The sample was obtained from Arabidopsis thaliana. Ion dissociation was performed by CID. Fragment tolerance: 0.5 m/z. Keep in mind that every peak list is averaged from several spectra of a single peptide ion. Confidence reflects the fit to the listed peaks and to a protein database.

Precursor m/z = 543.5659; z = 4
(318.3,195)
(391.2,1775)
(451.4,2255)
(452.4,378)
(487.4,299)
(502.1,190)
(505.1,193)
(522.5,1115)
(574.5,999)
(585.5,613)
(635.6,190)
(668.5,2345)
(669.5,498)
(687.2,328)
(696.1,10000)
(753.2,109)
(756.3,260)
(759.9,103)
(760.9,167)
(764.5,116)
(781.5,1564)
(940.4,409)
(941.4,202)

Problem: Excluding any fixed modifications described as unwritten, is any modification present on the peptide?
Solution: Yes, namely an iTRAQ 8-plex tag on the N-terminus and an iTRAQ 8-plex tag on K14.

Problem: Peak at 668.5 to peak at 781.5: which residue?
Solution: Observed 113.0, residue mass 113.1, matched to leucine or isoleucine (L/I).

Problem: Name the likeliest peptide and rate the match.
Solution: (itraq8)-LSYLPDLSDVELAK(itraq8) 99%

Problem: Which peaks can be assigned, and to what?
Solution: y10 2+ 696.1, b3 668.5, y1 451.4, b4 2+ 391.2, b4 781.5, y2 522.5, b3 M+1 669.5, y1 M+1 452.4, b2-H2O 487.4, y4 764.5

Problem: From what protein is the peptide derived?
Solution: Ribulose bisphosphate carboxylase small subunit 2B, chloroplastic (RBCS-2B, P10797), residues 70 to 83; number of other genes with the same peptide: 1.

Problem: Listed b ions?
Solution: b3 and b4.

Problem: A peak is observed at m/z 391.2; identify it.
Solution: At m/z 391.2: b4 2+, corresponding to the first 4 residues (LSYL), charge 2+.